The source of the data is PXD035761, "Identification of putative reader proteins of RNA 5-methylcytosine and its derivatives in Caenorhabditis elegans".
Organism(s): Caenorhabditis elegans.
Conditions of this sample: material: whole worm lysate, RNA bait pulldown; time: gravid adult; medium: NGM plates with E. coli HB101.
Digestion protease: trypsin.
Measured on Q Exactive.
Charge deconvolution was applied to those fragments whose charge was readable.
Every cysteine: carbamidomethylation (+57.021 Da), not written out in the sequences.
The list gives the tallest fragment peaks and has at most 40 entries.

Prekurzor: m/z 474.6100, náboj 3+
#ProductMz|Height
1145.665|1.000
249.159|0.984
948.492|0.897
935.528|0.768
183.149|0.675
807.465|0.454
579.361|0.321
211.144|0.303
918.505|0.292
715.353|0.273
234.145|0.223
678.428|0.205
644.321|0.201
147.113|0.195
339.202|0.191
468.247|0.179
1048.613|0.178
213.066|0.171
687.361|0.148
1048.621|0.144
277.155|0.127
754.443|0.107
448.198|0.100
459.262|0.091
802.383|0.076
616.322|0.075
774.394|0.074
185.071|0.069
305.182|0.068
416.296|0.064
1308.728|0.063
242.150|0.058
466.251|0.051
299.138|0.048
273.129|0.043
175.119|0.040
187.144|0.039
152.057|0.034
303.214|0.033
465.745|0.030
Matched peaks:
147.113 y1 +K
303.214 y2 +R
416.296 y3 +I
579.361 y4 +Y
678.428 y5 +V
807.465 y6 +E
935.528 y7 +Q
1048.613 y8 +L
1145.665 y9 +P
1308.728 y10 +Y
277.155 b2 +LY
918.505 y7-NH3
459.262 y7-H2O(2+)
249.159 a2
183.149 int. PL-CO
211.144 int. PL
242.150 int. LQ
339.202 int. PLQ
468.247 int. PLQE
Peptide: LYPLQEVYIRK, secure, 99%
Precursor error: +0.2 ppm
Share of listed intensity explained: 68%
Bond coverage: 10 of 10
Protein match: Small ribosomal subunit protein eS1 (rps-3A, P48154)
Stretches of unproven order: none